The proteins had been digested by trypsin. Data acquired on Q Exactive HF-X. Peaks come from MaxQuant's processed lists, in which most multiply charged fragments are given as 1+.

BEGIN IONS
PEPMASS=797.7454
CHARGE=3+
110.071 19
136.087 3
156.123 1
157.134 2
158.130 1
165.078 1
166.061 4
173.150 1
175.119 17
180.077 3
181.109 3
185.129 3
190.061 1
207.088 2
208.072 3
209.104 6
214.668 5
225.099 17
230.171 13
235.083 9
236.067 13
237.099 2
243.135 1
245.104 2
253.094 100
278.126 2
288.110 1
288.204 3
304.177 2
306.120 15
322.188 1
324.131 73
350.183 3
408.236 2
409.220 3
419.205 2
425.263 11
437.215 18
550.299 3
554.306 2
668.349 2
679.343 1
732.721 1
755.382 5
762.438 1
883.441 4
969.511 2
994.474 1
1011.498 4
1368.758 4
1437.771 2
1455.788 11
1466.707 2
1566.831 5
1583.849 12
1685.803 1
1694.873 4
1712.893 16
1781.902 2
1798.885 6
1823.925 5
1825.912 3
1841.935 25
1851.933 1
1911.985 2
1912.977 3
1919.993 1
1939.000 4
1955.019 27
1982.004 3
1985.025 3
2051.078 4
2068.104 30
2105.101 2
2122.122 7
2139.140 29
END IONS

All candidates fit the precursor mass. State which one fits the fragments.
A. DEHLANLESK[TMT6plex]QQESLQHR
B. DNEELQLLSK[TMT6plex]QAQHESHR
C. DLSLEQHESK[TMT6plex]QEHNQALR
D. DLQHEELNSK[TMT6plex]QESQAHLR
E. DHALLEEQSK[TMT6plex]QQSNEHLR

(E)
The b and y ions that match come to 1 for A, 1 for B, 2 for C, 3 for D and 21 for E.

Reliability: very strong
Peaks accounted for: imm. H = 110.071 | int(AL-28) = 157.134 | y1 = 175.119 | int(HA-28) = 181.109 | int(AL) = 185.129 | int(HA) = 209.104 | a2 = 225.099 | intact tag = 230.171 | b2-18 = 235.083 | int(LE) = 243.135 | b2 = 253.094 | y2 = 288.204 | b3-18 = 306.120 | int(HAL) = 322.188 | b3 = 324.131 | y3-17 = 408.236 | a4 = 409.220 | b4-18 = 419.205 | y3 = 425.263 | b4 = 437.215 | b5 = 550.299 | y4 = 554.306 | y5 = 668.349 | b6 = 679.343 | y6 = 755.382 | y7 = 883.441 | y8-17 = 994.474 | y8 = 1011.498 | y9 = 1368.758 | y10-18 = 1437.771 | y10 = 1455.788 | y11-17 = 1566.831 | y11 = 1583.849 | y12-18 = 1694.873 | y12 = 1712.893 | y13-18 = 1823.925 | y13 = 1841.935 | y14 = 1955.019 | y15-17 = 2051.078 | y15 = 2068.104 | y16-17 = 2122.122 | y16 = 2139.140